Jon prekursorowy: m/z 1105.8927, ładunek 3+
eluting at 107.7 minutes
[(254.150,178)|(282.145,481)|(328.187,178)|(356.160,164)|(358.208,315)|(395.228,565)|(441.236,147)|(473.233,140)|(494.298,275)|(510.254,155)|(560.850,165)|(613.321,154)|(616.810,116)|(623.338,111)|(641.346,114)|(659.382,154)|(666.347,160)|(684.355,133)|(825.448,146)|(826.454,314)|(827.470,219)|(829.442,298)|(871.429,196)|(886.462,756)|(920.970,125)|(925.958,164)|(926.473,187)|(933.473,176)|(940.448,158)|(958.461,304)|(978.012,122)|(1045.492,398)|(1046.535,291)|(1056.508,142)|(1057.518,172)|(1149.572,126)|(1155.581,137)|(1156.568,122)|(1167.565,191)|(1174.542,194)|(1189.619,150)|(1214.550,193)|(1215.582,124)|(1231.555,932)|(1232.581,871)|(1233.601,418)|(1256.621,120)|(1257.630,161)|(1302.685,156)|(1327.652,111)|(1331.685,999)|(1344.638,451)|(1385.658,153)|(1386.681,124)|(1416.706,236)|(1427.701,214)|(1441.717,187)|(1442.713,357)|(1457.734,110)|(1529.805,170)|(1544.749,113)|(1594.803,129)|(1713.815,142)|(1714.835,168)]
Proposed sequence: PIHELLDDLGEVPTIESLIGESSGNLNDPNK, probability 0.99
Modified residues: none
Monoisotopic mass: 3314.6518 Da
Protein: Ras GTPase-activating-like protein IQGAP1 (IQGAP1, P46940)
Position in protein: 1323-1353
Matched peaks:
358.208: y3
473.233: y4
871.429: y8
958.461: y9
1045.492: y10
1174.542: y11
1231.555: y12
1344.638: y13
1457.734: y14
1544.749: y15
933.473: b8
616.810: b11^2+
1331.685: b12
666.347: b12^2+
1529.805: b14
886.462: b16^2+
940.448: y9-H2O
920.970: b17-H2O^2+
441.236: int(PTIE)

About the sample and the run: Origin (species): Homo sapiens. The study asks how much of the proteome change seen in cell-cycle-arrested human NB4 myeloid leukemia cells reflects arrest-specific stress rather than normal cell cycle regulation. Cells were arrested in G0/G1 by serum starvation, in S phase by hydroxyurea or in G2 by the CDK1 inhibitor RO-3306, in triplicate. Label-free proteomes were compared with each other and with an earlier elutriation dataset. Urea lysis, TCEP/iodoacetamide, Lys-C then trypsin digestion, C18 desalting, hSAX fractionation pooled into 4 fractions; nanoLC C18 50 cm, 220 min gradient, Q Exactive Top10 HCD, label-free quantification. Experimental condition: strain: NB4; material: cells; medium: RPMI-1640; method: label-free nanoLC-MS/MS, Q Exactive, Top10 HCD. Fragmented by HCD.